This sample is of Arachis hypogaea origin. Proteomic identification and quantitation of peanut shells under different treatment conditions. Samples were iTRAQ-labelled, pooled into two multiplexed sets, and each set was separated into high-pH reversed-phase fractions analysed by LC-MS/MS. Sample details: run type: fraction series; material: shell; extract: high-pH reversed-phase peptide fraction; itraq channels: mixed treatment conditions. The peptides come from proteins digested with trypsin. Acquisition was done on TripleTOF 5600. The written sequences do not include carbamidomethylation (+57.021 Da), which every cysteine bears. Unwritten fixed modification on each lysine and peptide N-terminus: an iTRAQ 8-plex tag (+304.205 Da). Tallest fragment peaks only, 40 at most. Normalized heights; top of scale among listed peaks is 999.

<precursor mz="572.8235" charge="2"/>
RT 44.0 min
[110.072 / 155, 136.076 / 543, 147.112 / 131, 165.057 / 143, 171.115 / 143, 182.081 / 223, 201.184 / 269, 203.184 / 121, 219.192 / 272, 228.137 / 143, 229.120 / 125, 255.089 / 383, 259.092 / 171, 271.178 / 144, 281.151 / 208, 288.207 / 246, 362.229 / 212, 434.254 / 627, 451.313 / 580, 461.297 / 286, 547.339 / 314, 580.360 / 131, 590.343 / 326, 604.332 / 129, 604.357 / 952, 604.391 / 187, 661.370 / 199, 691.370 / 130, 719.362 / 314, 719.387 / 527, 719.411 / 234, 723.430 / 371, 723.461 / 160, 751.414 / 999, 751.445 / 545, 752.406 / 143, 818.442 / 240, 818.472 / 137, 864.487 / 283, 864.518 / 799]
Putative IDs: {"EIGFIVY": 0.99}
Elemental formula: C49[13C]7H85N10[15N]O14
Monoisotopic mass: 1143.6483 Da
Backbone bonds with an ion: 6 of 6
Termini: one end was not made by the enzyme
Residues the ladder does not order: none
Matched peaks: 751.414 -> b4, 604.357 -> b3, 864.518 -> b5, 434.254 -> b1, 136.076 -> imm. Y, 723.430 -> a4, 547.339 -> b2, 182.081 -> y1, 281.151 -> y2